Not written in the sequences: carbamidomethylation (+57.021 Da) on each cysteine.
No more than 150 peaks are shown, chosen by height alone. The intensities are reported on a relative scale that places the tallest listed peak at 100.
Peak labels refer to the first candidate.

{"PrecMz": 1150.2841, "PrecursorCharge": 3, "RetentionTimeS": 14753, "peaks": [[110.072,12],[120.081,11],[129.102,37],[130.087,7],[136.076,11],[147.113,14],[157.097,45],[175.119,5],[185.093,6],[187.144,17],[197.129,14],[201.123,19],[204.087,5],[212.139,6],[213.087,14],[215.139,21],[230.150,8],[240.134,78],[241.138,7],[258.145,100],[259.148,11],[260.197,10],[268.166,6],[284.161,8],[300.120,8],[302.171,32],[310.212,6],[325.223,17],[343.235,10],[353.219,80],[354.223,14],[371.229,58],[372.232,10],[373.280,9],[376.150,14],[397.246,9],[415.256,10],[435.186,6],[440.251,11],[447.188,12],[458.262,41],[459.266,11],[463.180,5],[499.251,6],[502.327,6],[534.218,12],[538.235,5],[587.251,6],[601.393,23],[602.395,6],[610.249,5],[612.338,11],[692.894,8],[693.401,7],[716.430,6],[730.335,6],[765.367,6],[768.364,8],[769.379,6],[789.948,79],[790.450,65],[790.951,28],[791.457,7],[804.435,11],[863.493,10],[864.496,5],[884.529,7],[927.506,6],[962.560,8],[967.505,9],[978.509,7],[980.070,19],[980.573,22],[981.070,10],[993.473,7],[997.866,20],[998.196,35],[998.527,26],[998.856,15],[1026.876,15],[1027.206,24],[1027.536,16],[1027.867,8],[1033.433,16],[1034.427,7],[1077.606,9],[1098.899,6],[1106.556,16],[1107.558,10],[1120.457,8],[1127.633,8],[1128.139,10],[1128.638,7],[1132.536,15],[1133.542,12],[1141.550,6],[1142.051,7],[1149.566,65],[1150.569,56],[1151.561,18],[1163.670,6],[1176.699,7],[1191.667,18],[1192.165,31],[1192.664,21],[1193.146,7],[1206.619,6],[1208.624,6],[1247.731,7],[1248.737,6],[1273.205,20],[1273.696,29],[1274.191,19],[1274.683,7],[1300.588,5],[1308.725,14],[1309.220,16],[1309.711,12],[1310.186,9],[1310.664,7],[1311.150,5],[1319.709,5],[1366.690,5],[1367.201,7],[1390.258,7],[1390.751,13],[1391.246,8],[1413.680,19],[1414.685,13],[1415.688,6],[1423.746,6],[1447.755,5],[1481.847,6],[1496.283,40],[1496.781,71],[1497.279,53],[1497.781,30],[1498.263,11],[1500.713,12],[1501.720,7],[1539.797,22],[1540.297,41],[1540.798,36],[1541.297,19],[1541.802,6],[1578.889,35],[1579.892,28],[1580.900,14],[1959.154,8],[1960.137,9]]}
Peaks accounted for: 147.113 y1; 260.197 y2; 373.280 y3; 187.144 y3++; 502.327 y4; 601.393 y5; 716.430 y6; 863.493 y7; 962.560 y8; 1176.699 y10; 1247.731 y11; 692.894 y12++; 1481.847 y13; 1578.889 y14; 789.948 y14++; 1959.154 y18; 980.070 y18++; 1127.633 y21++; 1191.667 y23++; 1273.205 y24++; 1308.725 y25++; 1390.258 y26++; 1447.755 y27++; 1496.283 y28++; 1539.797 y29++; 1026.876 y29+++; 157.097 b1; 258.145 b2; 371.229 b3; 458.262 b4; 130.087 y1-NH3; 240.134 b2-H2O; 353.219 b3-H2O; 440.251 b4-H2O; 129.102 a1; 230.150 a2; 343.235 a3; 185.093 int. SP; 197.129 int. TI-H2O; 201.123 int. IS; 213.087 int. PD; 215.139 int. TI; 268.166 int. PGI; 284.161 int. TIS-H2O; 300.120 int. SPD; 302.171 int. TIS; 376.150 int. PDY; 447.188 int. PDYA; 463.180 int. SPDY; 610.249 int. PDYAY; 110.072 Imm-H; 120.081 Imm-F; 136.076 Imm-Y; 241.138 b2-H2O iso1; 259.148 b2 iso1; 354.223 b3-H2O iso1; 372.232 b3 iso1; 459.266 b4 iso1; 602.395 y5 iso1; 693.401 y12++ iso1; 790.450 y14++ iso1; 790.951 y14++ iso2; 791.457 y14++ iso3; 864.496 y7 iso1; 980.573 y18++ iso1; 981.070 y18++ iso2; 1027.206 y29+++ iso1; 1027.536 y29+++ iso2; 1027.867 y29+++ iso3; 1128.139 y21++ iso1; 1128.638 y21++ iso2; 1192.165 y23++ iso1; 1192.664 y23++ iso2; 1248.737 y11 iso1; 1273.696 y24++ iso1; 1274.191 y24++ iso2; 1274.683 y24++ iso3; 1309.220 y25++ iso1; 1309.711 y25++ iso2; 1390.751 y26++ iso1; 1391.246 y26++ iso2; 1496.781 y28++ iso1; 1497.279 y28++ iso2; 1497.781 y28++ iso3; 1540.297 y29++ iso1; 1540.798 y29++ iso2; 1541.297 y29++ iso3; 1579.892 y14 iso1; 1580.900 y14 iso2
Matches: {"[Carbamyl]-LTISPDYAYGATGHPGIIPPHATLVFDVELLK": "99%"}
Mods: carbamylation on the N-terminus
Chemical formula: C161H246N38O46
Calculated mass: 3447.8078 Da
Error: +6.6 ppm
Measured neutral mass: 3447.830 Da
Order not fixed by the main ion series: G10-A11, T12-H14, P15-I18, T23-L24

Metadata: The sample originates from Homo sapiens. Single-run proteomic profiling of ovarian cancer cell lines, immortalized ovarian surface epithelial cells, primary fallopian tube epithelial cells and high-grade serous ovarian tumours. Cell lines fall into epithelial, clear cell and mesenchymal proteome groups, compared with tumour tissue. Recorded for this sample: material: cell line; strain: KURAMOCHI. Proteins were subjected to digestion with trypsin. MS2 fragmentation method: HCD.